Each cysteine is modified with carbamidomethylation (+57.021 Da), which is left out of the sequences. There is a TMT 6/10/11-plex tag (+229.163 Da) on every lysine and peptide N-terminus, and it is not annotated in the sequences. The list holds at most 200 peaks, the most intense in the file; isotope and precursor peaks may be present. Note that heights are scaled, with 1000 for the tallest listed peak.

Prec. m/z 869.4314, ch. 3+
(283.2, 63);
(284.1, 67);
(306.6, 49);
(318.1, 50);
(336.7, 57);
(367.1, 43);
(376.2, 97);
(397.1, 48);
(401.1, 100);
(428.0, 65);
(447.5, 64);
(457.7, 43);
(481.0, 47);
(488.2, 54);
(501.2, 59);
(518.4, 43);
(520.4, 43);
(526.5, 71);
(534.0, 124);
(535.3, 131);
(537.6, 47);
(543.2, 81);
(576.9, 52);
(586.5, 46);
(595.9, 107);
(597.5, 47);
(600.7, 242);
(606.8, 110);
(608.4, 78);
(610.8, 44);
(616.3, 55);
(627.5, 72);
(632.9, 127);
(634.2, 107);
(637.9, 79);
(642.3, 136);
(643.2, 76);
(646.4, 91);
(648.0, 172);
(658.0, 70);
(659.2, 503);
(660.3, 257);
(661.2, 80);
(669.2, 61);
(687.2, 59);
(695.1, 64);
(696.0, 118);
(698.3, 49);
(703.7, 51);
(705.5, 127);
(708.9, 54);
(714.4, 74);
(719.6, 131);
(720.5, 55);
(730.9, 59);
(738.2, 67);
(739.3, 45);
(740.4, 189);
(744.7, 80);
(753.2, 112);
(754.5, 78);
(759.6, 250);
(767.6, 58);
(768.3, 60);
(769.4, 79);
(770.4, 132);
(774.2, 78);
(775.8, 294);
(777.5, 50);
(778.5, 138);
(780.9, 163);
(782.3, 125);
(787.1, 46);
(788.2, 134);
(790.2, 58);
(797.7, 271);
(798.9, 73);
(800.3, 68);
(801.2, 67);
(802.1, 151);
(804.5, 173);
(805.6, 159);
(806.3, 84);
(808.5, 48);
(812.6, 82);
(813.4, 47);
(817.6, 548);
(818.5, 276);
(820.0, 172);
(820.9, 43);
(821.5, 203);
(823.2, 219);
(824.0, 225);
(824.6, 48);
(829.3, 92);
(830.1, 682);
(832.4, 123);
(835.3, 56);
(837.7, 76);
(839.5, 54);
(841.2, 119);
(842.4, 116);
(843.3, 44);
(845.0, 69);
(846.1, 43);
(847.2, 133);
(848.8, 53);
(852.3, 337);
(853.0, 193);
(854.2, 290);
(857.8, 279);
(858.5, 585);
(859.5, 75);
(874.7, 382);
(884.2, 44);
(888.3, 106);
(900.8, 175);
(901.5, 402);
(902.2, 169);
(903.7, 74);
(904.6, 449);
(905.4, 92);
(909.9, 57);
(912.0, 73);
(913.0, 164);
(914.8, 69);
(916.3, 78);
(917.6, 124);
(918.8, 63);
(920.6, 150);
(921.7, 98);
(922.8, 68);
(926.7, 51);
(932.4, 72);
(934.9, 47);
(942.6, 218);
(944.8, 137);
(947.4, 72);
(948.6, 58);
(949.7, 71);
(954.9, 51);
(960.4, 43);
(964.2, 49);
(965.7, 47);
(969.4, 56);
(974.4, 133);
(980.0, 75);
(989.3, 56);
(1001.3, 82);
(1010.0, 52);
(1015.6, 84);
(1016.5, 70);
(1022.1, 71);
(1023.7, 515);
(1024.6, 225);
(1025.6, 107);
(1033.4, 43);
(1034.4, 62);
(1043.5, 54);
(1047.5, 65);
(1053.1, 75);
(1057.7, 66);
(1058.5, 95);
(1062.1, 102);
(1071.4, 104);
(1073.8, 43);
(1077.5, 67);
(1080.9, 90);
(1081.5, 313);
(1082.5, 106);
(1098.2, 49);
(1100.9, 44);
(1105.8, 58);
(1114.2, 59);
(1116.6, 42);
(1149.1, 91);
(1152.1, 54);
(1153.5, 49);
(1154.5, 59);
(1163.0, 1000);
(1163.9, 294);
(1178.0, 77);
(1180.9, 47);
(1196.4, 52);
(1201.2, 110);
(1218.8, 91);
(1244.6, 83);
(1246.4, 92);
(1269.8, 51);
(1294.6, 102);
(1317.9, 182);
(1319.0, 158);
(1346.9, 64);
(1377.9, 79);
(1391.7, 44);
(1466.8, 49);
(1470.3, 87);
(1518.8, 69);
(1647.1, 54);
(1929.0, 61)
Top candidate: LVETQLSSMVAEETAQVDYYT - good, 90%
PTMs: only the fixed ones | Formula: C111[13C]4H181N24[15N]O41S | Error: +2.0 ppm | Matched intensity: 19% | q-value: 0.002 | From protein: Uncharacterized protein (PAPYR_6508, A0ABQ8UHC5) | Protein positions: 210-230 | Organism: Paratrimastix pyriformis | Observed mass: 2605.272 Da | Termini: one end was not made by the enzyme
Peak annotations:
283.2 → y2
543.2 → y4-H2O or a3
642.3 → y5-H2O
659.2 → b10 2+
759.6 → b12 2+
770.4 → y6-H2O
788.2 → y6
824.0 → b13 2+
874.7 → b14 2+
960.4 → y8
974.4 → b16 2+
1023.7 → b17 2+
1071.4 → y9-H2O
1081.5 → b18 2+
1163.0 → b19 2+
1218.8 → b9
1244.6 → b20 2+
1317.9 → b10
1319.0 → b10 isotope

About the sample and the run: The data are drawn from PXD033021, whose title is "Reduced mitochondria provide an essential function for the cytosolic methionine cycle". Sample source (organism): Paratrimastix pyriformis. Conditions of this sample: material: cells; tmt channels: differential centrifugation subcellular fractions (LOPIT). The protease here was trypsin. The spectra come from Orbitrap Fusion, and fragmentation was by CID. Expect fragment mass errors of up to 0.5 m/z.